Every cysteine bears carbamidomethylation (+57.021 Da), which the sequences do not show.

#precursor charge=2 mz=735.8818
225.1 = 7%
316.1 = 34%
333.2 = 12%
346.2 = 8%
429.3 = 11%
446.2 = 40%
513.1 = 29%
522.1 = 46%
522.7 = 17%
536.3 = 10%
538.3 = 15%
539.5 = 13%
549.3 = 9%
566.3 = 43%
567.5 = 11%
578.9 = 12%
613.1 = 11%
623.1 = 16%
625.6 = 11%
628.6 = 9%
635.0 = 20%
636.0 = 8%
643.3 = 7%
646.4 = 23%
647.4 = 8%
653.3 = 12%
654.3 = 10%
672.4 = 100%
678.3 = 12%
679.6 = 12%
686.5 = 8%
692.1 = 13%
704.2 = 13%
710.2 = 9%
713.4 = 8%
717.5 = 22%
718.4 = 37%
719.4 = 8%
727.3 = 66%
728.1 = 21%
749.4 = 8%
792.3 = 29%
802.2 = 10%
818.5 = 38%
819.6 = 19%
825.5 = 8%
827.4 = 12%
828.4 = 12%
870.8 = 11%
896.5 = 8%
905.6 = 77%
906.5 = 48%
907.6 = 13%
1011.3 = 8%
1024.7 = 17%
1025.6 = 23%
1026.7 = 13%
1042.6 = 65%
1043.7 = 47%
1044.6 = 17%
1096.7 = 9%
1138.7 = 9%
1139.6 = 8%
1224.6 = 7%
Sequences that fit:
  SDLIHSTAAELGTR, near certain, 99%
Mods: none
Molecular formula: C61H103N19O23
Theoretical neutral mass: 1469.7474 Da
Error: +1.1 ppm
Cleavages seen: 10 of 13
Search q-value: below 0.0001
Protein match: Glutamyl-tRNA(Gln) amidotransferase subunit A (gatA, A0A9X5LTY4)
Position in protein: 2-15
Organism: Cutibacterium granulosum
Fragment assignments:
- 316.1: b3
- 333.2: y3
- 429.3: b4
- 446.2: y4
- 522.1: y10++
- 538.3: a5
- 566.3: b5
- 567.5: b5 iso1
- 635.0: y12++
- 646.4: y6
- 647.4: y6 iso1
- 653.3: b6
- 717.5: y7
- 727.3: parent-H2O++
- 818.5: y8
- 819.6: y8 iso1
- 825.5: b8
- 896.5: b9
- 905.6: y9
- 906.5: y9 iso1
- 1025.6: b10
- 1026.7: b10 iso1
- 1042.6: y10
- 1043.7: y10 iso1
- 1138.7: b11
- 1139.6: b11 iso1

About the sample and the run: Organism of origin: Cutibacterium granulosum DSM 20700. Proteins were proteolysed with trypsin. Spectra were recorded on Orbitrap Fusion Lumos using CID fragmentation. The fragment scans are low resolution (about ±0.5 m/z).